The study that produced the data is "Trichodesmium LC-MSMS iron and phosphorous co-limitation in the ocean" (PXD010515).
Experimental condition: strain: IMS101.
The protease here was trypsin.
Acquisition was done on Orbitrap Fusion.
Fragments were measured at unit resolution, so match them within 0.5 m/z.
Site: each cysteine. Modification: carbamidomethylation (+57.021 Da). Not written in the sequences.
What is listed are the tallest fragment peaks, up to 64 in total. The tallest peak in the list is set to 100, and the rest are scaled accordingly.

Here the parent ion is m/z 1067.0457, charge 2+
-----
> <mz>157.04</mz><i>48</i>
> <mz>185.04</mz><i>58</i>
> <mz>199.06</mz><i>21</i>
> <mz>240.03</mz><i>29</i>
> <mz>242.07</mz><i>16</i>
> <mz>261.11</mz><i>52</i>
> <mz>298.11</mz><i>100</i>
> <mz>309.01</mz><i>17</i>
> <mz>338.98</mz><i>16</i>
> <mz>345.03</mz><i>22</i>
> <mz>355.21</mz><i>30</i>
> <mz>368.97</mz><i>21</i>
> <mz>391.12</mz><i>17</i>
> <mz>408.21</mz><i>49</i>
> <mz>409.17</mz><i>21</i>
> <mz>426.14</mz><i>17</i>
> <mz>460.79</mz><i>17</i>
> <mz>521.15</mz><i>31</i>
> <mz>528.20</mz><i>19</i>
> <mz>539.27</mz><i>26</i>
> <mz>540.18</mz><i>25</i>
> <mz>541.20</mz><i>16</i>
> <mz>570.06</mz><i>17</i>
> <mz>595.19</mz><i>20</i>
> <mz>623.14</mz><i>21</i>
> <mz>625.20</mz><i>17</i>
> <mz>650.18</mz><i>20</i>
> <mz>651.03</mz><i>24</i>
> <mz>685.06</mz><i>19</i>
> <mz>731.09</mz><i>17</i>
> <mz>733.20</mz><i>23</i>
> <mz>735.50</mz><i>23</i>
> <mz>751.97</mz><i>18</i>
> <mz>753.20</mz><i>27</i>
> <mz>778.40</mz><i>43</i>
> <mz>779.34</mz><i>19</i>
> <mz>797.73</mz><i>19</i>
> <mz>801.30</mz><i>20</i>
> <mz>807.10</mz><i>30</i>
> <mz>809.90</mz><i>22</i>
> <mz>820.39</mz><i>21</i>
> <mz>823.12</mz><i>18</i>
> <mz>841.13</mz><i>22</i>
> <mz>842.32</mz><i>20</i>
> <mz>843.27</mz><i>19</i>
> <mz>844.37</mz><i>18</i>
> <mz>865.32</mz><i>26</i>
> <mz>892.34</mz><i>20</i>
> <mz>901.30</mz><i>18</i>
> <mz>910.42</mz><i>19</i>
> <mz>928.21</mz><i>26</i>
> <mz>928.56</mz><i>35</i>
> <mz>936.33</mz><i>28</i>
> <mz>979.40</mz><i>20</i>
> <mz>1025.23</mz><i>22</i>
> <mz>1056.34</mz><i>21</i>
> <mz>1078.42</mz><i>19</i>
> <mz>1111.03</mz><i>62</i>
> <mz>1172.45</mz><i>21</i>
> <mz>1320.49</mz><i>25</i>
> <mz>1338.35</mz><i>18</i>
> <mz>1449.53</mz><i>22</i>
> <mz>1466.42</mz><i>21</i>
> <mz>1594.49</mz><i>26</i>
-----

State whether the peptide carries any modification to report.
Negative.

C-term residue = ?
Lysine [K].

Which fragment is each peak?
261.11: y2 +NK
408.21: y3 +F
521.15: y4 +L
650.18: y5 +E
778.40: y6 +Q
865.32: y7 +S
936.33: y8 +A
733.20: y13^2
797.73: y14^2 +E
185.04: b2 +AI
298.11: b3 +I
539.27: b5 +LQ
391.12: y3-NH3
1320.49: y12-NH3
157.04: a2
1594.49: y14 or b15-H2O

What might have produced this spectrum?
AIILQEQGNTEASQELFNK, 0.98

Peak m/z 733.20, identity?
Ion y13^2 is the peak at m/z 733.20: the last 13 residues (QGNTEASQELFNK), charge 2+.

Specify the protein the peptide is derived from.
Tetratricopeptide TPR_2 (Tery_2395, Q112G1), residues 243 to 261.